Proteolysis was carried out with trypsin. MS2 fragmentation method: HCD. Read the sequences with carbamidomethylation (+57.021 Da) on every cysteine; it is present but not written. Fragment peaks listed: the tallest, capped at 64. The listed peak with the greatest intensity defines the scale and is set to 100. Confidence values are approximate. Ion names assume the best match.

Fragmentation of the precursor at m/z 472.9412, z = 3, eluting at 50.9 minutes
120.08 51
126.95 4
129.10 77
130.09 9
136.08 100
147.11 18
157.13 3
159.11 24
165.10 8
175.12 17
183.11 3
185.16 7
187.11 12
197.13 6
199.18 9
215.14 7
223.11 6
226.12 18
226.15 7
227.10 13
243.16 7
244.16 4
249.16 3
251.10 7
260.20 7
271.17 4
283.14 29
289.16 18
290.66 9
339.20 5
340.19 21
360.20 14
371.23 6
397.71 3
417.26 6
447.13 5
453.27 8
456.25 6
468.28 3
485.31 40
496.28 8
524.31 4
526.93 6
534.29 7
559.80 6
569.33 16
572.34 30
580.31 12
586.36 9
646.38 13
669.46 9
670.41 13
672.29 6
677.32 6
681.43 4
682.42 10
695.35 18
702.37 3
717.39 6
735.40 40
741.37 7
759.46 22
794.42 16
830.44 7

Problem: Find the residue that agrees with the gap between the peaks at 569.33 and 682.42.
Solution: gap=113.09; residue=leucine or isoleucine (L/I); residue mass=113.08

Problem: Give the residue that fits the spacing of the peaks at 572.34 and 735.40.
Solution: Peak-to-peak difference 163.06; matches tyrosine (Y), residue mass 163.06.

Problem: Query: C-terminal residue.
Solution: K, lysine.

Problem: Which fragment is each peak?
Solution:
m/z 147.11: y1 +K
m/z 260.20: y2 +L
m/z 485.31: y4 +PQ
m/z 243.16: y4++
m/z 572.34: y5 +S
m/z 735.40: y6 +Y
m/z 456.25: b4
m/z 569.33: b5 +L
m/z 682.42: b6 +L
m/z 129.10: y1-H2O
m/z 130.09: y1-NH3
m/z 371.23: y3-NH3
m/z 468.28: y4-NH3
m/z 717.39: y6-H2O
m/z 339.20: int(PQL)
m/z 340.19: int(PEL)
m/z 453.27: int(PELL)
m/z 136.08: imm Y

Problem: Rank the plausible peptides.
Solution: TKPELLYSPQLK
Confidence: very high

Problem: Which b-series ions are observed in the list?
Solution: b4, b5 and b6.

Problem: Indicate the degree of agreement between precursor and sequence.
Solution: The theoretical value, m/z 472.9414, yields a relative error of -0.5 ppm.

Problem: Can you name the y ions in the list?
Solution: y1, y2, y4, y5 and y6.

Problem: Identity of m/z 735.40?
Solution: The ion at m/z 735.40 is y6, corresponding to the last 6 residues (YSPQLK), charge 1+.